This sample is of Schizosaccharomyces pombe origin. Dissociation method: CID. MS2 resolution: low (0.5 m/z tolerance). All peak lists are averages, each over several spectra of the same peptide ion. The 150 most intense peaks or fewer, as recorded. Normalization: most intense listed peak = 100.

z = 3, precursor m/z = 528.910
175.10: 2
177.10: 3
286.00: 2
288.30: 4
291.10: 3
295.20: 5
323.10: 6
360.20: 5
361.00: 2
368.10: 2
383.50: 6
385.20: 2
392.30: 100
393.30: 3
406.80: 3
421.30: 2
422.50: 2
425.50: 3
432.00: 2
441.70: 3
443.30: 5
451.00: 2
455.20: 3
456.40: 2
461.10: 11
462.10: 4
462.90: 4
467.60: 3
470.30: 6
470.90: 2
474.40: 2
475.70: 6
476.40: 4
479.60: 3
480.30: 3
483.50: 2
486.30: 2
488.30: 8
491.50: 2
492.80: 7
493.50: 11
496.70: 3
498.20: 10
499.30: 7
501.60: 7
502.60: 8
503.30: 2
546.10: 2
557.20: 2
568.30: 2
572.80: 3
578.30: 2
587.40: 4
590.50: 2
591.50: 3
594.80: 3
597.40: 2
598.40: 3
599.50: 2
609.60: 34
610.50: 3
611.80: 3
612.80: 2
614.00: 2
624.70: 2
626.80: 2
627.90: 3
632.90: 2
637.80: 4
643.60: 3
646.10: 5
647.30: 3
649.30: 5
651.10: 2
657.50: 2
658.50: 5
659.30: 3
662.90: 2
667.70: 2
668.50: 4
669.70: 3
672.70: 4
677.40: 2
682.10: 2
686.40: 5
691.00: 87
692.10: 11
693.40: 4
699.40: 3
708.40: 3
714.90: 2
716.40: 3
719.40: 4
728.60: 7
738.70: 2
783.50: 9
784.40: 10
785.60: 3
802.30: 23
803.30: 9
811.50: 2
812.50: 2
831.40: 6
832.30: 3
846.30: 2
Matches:
  GFYYDGVPPHTGM[Oxidation]K (99%)
PTMs: oxidation on M13 | Molecular formula: C73H101N17O21S | Calculated mass: 1583.7079 Da | Bonds covered: 4 of 13 | Organism: Schizosaccharomyces pombe | Order not shown by the fragments: G1-F2, Y4-V7, P9-K14
Peaks accounted for:
ion	m/z
y7^2	392.30
y12^2	691.00
y11^2	609.60
b7	802.30
y12^3 or y9-H2O^2	461.10
b7-H2O	784.40
y7	783.50
b7 isotope	803.30
y6	686.40
b7-H2O isotope	785.60
b3	368.10